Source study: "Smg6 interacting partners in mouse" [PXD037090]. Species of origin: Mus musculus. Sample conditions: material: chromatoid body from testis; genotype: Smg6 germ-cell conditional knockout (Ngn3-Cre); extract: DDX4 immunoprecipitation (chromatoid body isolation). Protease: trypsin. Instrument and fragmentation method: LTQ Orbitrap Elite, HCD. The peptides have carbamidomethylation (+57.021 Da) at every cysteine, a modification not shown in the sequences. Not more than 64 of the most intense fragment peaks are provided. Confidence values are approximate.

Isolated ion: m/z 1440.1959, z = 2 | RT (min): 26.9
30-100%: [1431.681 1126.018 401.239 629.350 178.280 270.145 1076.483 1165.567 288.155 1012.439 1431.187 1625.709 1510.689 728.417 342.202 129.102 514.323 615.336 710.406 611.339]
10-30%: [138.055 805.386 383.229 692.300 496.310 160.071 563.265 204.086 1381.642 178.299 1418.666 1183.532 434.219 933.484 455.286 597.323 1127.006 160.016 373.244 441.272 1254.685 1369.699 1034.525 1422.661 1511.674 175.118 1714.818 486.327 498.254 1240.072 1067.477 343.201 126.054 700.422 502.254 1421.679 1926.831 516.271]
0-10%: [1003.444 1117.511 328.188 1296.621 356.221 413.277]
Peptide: SSILLDVKPWDDETDMTKLEECVR - 99%
Mods: only the fixed ones | Theoretical neutral mass: 2878.3729 Da | Backbone bonds with an ion: 18 of 23 | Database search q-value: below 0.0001 | Order not shown by the fragments: S1-I3, W10-D11, T14-D15, C22-V23
Identified fragments:
| m/z | ion |
|---|---|
| 175.12 | y1 |
| 434.22 | y3 |
| 563.27 | y4 |
| 692.30 | y5 |
| 805.39 | y6 |
| 933.48 | y7 |
| 1034.53 | y8 |
| 1165.57 | y9 |
| 1381.64 | y11 |
| 1510.69 | y12 |
| 1625.71 | y13 |
| 1926.83 | y15 |
| 1012.44 | y16(2+) |
| 1076.48 | y17(2+) |
| 1126.02 | y18(2+) |
| 1183.53 | y19(2+) |
| 1240.07 | y20(2+) |
| 1296.62 | y21(2+) |
| 288.16 | b3 |
| 401.24 | b4 |
| 514.32 | b5 |
| 629.35 | b6 |
| 728.42 | b7 |
| 1254.69 | b11 |
| 1369.70 | b12 |
| 1714.82 | b15 |
| 1003.44 | y16-18(2+) |
| 1067.48 | y17-18(2+) |
| 1117.51 | y18-17(2+) |
| 270.15 | b3-18 |
| 383.23 | b4-18 |
| 496.31 | b5-18 |
| 611.34 | b6-18 |
| 710.41 | b7-18 |
| 373.24 | a4 |
| 486.33 | a5 |
| 700.42 | a7 |
| 1431.19 | parent-18(2+) |
| 1431.68 | parent-17(2+) |
| 328.19 | internal-LDV |
| 342.20 | internal-LLD |
| 441.27 | internal-LLDV |
| 455.29 | internal-ILLD |